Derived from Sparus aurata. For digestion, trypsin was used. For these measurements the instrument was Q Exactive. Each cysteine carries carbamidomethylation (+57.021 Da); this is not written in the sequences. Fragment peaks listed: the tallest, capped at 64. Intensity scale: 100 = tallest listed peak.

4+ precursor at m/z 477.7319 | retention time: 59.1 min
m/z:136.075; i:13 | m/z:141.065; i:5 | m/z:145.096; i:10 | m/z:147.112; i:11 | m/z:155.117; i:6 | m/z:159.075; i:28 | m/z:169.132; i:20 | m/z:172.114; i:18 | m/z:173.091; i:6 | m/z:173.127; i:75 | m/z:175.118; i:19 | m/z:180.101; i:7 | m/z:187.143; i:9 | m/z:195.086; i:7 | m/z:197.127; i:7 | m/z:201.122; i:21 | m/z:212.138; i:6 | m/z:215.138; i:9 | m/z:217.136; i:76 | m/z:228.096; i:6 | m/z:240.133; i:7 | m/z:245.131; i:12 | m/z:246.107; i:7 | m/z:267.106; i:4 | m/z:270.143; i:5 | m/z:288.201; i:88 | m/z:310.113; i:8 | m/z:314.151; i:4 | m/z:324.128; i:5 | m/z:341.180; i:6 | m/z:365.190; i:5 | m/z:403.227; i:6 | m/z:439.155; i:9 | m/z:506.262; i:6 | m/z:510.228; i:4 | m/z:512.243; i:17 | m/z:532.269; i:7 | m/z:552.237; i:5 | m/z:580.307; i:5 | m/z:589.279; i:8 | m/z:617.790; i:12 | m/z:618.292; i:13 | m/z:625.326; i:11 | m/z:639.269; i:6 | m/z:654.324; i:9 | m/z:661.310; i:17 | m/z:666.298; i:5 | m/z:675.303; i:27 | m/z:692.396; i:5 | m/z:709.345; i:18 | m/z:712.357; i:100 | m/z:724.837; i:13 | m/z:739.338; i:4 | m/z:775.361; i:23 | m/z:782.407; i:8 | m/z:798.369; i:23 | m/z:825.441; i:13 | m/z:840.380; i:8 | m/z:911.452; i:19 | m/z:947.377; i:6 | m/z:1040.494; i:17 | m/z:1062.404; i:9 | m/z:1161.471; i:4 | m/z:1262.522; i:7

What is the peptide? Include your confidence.
1. TGSITVDGHELHEEDLR: secure, 99%

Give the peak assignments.
288.201 y(2) | 159.075 b(2) | 675.303 y(11)++ | 775.361 y(13)++ | 798.369 y(6) | 911.452 y(7) | 175.118 y(1) | 1040.494 y(8) | 661.310 y(5) | 618.292 y(10)++ isotope | 724.837 y(12)++ | 617.790 y(10)++ | 439.155 internal-DGHE | 589.279 y(9)++ | 310.113 internal-DGH | 532.269 y(4) | 246.107 b(3) | 341.180 b(4)-H2O | 403.227 y(3) | 228.096 b(3)-H2O | 324.128 internal-GHE | 141.065 b(2)-H2O | 666.298 y(11)-H2O++